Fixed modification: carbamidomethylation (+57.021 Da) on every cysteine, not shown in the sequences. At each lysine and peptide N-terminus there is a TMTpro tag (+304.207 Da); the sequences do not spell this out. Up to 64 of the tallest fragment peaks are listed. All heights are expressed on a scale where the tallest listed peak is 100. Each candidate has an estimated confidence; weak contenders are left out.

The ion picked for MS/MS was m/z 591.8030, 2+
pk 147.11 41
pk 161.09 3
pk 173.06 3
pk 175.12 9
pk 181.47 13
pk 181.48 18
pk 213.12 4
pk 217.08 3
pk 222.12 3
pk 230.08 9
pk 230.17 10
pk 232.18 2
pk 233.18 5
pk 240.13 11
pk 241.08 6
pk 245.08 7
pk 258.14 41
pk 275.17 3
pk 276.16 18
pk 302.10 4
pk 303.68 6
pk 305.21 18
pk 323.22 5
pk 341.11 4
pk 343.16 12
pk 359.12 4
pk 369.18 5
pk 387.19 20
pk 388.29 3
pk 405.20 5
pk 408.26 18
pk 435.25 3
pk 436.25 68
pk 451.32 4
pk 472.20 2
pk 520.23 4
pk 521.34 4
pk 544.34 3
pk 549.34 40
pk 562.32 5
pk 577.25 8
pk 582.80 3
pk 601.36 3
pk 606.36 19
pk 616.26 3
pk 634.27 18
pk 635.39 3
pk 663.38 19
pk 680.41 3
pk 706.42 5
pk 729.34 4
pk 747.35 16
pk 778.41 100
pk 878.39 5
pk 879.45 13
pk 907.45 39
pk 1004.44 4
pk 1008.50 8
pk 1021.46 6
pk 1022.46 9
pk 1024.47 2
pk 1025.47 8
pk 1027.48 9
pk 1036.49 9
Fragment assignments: 276.16 is y3; 405.20 is y4; 520.23 is y5; 577.25 is y6; 634.27 is y7; 747.35 is y8; 436.25 is b1; 549.34 is b2; 606.36 is b3; 663.38 is b4; 778.41 is b5; 907.45 is b6; 258.14 is y3-18; 387.19 is y4-18; 616.26 is y7-18; 729.34 is y8-18; 408.26 is a1; 521.34 is a2; 635.39 is a4; 879.45 is a6; 582.80 is precursor-18^2; 173.06 is internal GD; 217.08 is internal DE-28; 230.08 is internal GGD; 245.08 is internal DE; 302.10 is internal GDE; 343.16 is internal IGGD; 359.12 is internal GGDE; 305.21 is cleaved tag
Putative peptide: MIGGDEAVS, 0.45; MGIGDEAVS, 0.30

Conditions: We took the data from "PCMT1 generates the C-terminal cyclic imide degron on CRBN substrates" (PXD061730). The study covers Homo sapiens and Mus musculus. Recorded for this sample: run type: fraction series; material: hippocampus; tmt channels: wild type and Crbn knockout mice (4 each); fraction: 10. Protease used: trypsin. Acquisition details: instrument Orbitrap Eclipse, fragmentation HCD.